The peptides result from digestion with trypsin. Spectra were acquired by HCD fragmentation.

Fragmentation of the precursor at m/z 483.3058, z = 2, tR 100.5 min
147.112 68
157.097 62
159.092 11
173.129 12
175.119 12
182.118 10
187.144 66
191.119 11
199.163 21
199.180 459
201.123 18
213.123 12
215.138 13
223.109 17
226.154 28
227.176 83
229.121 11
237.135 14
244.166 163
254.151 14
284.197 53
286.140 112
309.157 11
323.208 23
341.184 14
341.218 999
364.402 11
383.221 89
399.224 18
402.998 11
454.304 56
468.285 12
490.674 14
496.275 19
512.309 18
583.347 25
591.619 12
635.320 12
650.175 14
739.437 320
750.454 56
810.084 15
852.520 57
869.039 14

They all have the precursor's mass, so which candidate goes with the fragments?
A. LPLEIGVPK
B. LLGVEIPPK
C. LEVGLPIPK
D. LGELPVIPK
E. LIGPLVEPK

Answer: B (LLGVEIPPK). The b and y ion matches total 3 for A, 10 for B, 7 for C, 3 for D and 6 for E.

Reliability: near certain
Fragment matches: 147.112 = y_1, 157.097 = int GV, 199.180 = a_2, 201.123 = int VE-CO, 226.154 = y_2-H2O, 227.176 = b_2, 229.121 = int VE, 244.166 = y_2, 284.197 = b_3, 286.140 = int GVE, 323.208 = y_3-H2O, 341.218 = y_3, 399.224 = int LGVE, 454.304 = y_4, 512.309 = b_5, 583.347 = y_5, 739.437 = y_7, 852.520 = y_8